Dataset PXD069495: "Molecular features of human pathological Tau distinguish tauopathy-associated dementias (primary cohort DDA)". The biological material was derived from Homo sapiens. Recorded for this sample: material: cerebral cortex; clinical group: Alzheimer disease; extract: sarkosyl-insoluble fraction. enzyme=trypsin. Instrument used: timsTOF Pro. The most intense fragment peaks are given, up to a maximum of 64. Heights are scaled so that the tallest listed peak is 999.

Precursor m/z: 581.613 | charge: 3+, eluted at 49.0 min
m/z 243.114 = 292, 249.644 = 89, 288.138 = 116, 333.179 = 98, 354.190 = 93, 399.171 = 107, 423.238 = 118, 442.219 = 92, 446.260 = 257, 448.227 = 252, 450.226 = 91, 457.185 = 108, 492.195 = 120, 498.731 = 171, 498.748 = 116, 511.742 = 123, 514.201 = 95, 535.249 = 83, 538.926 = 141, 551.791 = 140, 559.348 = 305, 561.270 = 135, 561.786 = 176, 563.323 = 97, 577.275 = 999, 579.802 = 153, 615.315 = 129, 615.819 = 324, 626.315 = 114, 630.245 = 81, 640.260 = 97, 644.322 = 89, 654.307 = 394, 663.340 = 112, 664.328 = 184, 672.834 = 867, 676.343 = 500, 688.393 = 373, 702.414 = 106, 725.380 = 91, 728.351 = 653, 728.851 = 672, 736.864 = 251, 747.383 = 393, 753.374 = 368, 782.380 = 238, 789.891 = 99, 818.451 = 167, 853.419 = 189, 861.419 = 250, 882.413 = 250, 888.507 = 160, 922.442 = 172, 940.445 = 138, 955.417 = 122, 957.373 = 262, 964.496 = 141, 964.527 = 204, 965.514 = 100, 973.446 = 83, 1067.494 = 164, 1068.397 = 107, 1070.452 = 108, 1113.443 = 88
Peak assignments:
448.227 y3 +SWR
577.275 y4 +E
676.343 y5 +V
747.383 y6 +A
861.419 y7 +N
654.307 b5
753.374 b6 +V
882.413 b7 +E
498.731 b8^2 +N
1067.494 b9 +A
973.446 y8-NH3
725.380 a6
ID: PRPC(pam)EVENAVESWR
Confidence: very strong
Mods: propionamide on C4
Elemental formula: C74H115N23O24S
Theoretical neutral mass: 1741.8206 Da
Matched intensity: 29%
Cleavages seen: 7 of 13
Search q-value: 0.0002
Taxon: Homo sapiens
Cleavage: one end was not made by the enzyme